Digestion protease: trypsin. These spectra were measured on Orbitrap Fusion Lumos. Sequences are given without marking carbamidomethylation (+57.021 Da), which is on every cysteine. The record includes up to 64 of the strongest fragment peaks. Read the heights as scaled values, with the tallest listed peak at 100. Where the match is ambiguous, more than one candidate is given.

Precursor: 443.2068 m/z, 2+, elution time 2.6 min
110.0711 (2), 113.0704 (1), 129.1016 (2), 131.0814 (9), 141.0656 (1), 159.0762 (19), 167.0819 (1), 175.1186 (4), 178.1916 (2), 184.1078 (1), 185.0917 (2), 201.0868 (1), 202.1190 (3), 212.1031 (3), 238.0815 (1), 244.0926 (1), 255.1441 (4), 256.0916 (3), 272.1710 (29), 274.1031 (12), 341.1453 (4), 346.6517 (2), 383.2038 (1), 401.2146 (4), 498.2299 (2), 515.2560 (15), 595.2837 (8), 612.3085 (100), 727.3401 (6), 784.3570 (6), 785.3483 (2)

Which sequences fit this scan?
1. TGDPNEPR (very strong, 99%)

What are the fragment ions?
131.0814 (a2); 141.0656 (b2-H2O); 159.0762 (b2); 175.1186 (y1); 184.1078 (internal PN-CO); 212.1031 (internal PN); 244.0926 (internal NE); 255.1441 (y2-NH3); 256.0916 (b3-H2O); 272.1710 (y2); 274.1031 (b3); 341.1453 (internal PNE); 383.2038 (y3-H2O); 401.2146 (y3); 498.2299 (y4-NH3); 515.2560 (y4); 595.2837 (y5-NH3); 612.3085 (y5); 727.3401 (y6); 784.3570 (y7)

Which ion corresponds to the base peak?
That's y5 at m/z 612.3085, in other words the last 5 residues (PNEPR), charge 1+.

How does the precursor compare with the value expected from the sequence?
Error in ppm: +0.3 (calculated m/z 443.2067).

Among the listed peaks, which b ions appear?
b2 and b3.